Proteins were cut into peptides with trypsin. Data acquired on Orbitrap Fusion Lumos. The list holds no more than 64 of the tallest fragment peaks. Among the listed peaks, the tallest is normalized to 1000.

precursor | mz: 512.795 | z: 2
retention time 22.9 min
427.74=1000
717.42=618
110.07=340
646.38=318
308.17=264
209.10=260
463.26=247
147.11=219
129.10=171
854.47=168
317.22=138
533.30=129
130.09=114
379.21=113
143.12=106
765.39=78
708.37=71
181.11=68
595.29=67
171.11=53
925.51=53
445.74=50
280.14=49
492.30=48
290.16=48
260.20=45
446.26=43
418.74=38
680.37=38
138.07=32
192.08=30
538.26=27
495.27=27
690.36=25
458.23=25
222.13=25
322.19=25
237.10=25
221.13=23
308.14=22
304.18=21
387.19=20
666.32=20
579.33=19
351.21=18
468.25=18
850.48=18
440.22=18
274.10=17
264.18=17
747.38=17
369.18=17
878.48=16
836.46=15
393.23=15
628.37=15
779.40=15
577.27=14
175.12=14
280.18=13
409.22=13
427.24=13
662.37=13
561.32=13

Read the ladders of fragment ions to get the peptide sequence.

Taking the precursor at m/z 512.795 with its charge of 2+, we get a neutral mass of 1023.575 Da.

Stepping through the y ions from the C-terminus, beginning from water plus a proton (19.018):
y1 147.11: +128.09 = K
y2 260.20: +113.09 = L/I
y3 317.22: +57.02 = G
y5 533.30: +216.08 = maybe C + L/I, or D + T, or E + S; order not shown
y6 646.38: +113.08 = L/I
y7 717.42: +71.04 = A
y8 854.47: +137.05 = H
y9 925.51: +71.04 = A
Last y ion to whole peptide (MH+): 99.07 = V

The b series is read from the N-terminus and starts from a proton (1.007):
b2 171.11: +170.10 = maybe A + V, or G + L/I; order not shown
b3 308.17: +137.06 = H
b4 379.21: +71.04 = A
b5 492.30: +113.09 = L/I
b6 579.33: +87.03 = S
b7 708.37: +129.04 = E
b8 765.39: +57.02 = G
b9 878.48: +113.09 = L/I
MH+ minus water minus the last b ion: 128.09 = K

The spectrum is assigned to VAHALSEGLK, calculated mass 1023.571 Da. The mass differences alone cannot distinguish L from I.

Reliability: very strong, 99%
Identified fragments:
110.07	imm H
129.10	y1-18
130.09	y1-17
143.12	a2
147.11	y1
171.11	b2
181.11	int AH-28
209.10	int AH
260.20	y2
274.10	int SEG
280.14	int AHA
280.18	a3
308.17	b3
317.22	y3
322.19	int HAL
351.21	a4
379.21	b4
387.19	int LSEG
393.23	int AHAL
409.22	int HALS
418.74	y8-18^2
427.74	y8^2
463.26	y9^2
492.30	b5
533.30	y5
561.32	b6-18
579.33	b6
628.37	y6-18
646.38	y6
680.37	a7
690.36	b7-18
708.37	b7
717.42	y7
747.38	b8-18
765.39	b8
836.46	y8-18
850.48	a9
854.47	y8
878.48	b9
925.51	y9